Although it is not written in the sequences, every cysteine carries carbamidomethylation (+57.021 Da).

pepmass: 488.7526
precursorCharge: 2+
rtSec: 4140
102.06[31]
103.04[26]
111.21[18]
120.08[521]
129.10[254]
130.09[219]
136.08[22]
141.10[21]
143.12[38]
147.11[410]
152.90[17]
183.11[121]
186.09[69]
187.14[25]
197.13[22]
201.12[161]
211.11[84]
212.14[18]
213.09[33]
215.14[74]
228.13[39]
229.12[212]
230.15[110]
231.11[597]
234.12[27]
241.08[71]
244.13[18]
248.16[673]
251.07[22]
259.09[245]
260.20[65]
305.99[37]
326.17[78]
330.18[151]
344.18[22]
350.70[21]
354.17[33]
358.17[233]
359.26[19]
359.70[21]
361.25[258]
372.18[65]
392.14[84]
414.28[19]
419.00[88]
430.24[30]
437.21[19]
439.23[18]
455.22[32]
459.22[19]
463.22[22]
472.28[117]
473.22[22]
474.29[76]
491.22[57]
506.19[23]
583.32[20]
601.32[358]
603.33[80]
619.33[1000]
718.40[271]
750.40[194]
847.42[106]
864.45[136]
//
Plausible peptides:
1) (pyro)-QFVEEITK	0.98
PTMs: cyclisation to pyroglutamate on the N-terminus
Precursor error: -0.7 ppm
Explained intensity: 72%
Bonds covered: 5 of 7
Observed mass: 975.491 Da
Peak annotations:
102.06: immonium E
120.08: immonium F
129.10: y1-H2O
130.09: y1-NH3
147.11: y1
187.14: int. IT-CO
197.13: int. IT-H2O
201.12: int. VE-CO
211.11: int. VE-H2O
215.14: int. IT
229.12: int. VE
230.15: y2-H2O
231.11: a2
248.16: y2
326.17: int. EIT-H2O
330.18: a3
344.18: int. EIT
350.70: y6-H2O^2
359.70: y6^2
361.25: y3
372.18: int. EEI
472.28: y4-H2O
473.22: int. EEIT
601.32: y5-H2O
619.33: y5
718.40: y6
Further peaks fit a co-eluting peptide: LNFEDVIK, 2+, precursor 489.27. Ions: b2 228.13, y2 260.20, y3 359.26, y4 474.29, y5 603.33, y6 750.40, y7 864.45

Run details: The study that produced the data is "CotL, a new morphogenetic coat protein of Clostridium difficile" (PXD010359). The sample comes from Clostridioides difficile 630. The study characterises CotL, a spore coat protein of Clostridioides difficile needed for assembly of the spore coat and exosporium. Shotgun proteomics of purified spores was used to identify spore proteins. Only one run, from strain 630 spores, is deposited here. Experimental condition: strain: 630; material: spores; extract: total spore proteins, urea 8 M. The protease used was trypsin. Fragment spectra were generated by HCD and measured on Q Exactive HF.